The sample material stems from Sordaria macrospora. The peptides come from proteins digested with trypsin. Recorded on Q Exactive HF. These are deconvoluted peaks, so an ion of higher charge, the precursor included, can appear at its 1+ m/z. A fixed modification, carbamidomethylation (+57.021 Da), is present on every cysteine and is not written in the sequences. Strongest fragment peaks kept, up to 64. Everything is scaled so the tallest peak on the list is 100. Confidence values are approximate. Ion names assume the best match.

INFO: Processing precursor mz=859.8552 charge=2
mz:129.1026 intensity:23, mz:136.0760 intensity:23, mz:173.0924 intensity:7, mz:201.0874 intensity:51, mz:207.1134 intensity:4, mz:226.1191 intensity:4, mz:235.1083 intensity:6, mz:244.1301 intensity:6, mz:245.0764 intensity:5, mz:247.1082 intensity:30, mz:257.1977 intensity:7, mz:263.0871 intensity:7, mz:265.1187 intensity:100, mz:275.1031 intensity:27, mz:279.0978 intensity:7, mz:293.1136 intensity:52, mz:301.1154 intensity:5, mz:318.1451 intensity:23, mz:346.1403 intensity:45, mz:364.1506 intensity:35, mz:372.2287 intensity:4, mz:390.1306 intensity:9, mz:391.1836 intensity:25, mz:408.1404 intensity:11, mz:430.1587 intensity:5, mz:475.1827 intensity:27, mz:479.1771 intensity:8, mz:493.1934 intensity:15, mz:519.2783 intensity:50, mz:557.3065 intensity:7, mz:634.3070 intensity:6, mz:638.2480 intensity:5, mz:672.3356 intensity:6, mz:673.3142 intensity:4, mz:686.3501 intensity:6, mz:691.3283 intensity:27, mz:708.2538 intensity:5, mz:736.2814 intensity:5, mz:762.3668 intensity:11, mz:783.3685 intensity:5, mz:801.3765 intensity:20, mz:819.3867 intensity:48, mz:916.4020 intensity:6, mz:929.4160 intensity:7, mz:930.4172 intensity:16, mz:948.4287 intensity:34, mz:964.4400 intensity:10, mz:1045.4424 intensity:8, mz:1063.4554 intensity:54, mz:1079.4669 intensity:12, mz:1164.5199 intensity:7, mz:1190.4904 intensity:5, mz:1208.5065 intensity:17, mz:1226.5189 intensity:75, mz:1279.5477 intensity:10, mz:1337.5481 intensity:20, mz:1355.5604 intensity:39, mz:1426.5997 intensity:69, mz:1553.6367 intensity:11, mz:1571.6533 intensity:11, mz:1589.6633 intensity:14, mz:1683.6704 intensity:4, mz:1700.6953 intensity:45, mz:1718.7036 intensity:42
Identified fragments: [(263.09, "y2"), (391.18, "y3"), (519.28, "y4"), (634.31, "y5"), (691.33, "y6"), (762.37, "y7"), (819.39, "y8"), (948.43, "y9"), (1063.46, "y10"), (1226.52, "y11"), (1355.56, "y12"), (1426.60, "y13"), (1589.66, "y14"), (293.11, "b2"), (364.15, "b3"), (493.19, "b4"), (1571.65, "b14"), (245.08, "y2-H2O"), (673.31, "y6-H2O"), (801.38, "y8-H2O"), (930.42, "y9-H2O"), (1045.44, "y10-H2O"), (1208.51, "y11-H2O"), (1337.55, "y12-H2O"), (275.10, "b2-H2O"), (346.14, "b3-H2O"), (475.18, "b4-H2O"), (638.25, "b5-H2O"), (1553.64, "b14-H2O"), (265.12, "a2"), (1718.70, "parent"), (173.09, "int(AE-CO)"), (201.09, "int(AE)"), (207.11, "int(YA-CO)"), (235.11, "int(YA)"), (244.13, "int(DK)"), (257.20, "int(KK)"), (279.10, "int(YD)"), (301.12, "int(GAGD)"), (390.13, "int(EYD-H2O)"), (408.14, "int(EYD)"), (479.18, "int(AEYD)"), (136.08, "imm Y")]
Candidate: EYAEYDEGAGDKKDE
Match confidence: high
PTMs: none
Theoretical neutral mass: 1717.6955 Da
Precursor mass error: +0.2 ppm
Matched intensity: 82%
From protein: Cupin type-2 domain-containing protein (SMACR_00526, A0A8S9A5J4)
Protein's organism: Sordaria macrospora
Measured neutral mass: 1717.696 Da
Order not shown by the fragments: none